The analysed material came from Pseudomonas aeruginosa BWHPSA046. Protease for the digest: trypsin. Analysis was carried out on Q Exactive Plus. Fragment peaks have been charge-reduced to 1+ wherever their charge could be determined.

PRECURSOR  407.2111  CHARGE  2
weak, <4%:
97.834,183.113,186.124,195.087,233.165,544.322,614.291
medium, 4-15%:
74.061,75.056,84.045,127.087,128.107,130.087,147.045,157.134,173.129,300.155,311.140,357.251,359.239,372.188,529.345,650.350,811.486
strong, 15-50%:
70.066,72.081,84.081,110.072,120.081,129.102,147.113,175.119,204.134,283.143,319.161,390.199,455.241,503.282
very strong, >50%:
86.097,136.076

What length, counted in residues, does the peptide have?
Residues: 7.

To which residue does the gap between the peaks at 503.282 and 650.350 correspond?
Here the gap is 147.068, a match for phenylalanine (F) with its residue mass of 147.068.

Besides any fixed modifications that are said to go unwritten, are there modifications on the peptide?
Yes. Present: deamidation on N5.

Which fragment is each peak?
Y immonium (136.076), L/I immonium (86.097), a2 (283.143), F immonium (120.081), y3 (319.161), y5 (503.282), y2 (204.134), y1-18 (129.102), y1 (147.113), y4 (390.199), K-17 immonium (84.081), y1-17 (130.087), y6 (650.350), b2 (311.140), int(IAN[+0.9840]) (300.155), y4-18 (372.188), y2-18 (186.124)

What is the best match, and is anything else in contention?
YFIAN[+0.9840]GK
Confidence: 99%
Runners-up: none

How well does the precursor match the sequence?
The calculated m/z equals 407.2107; accordingly, the error equals +1.0 ppm.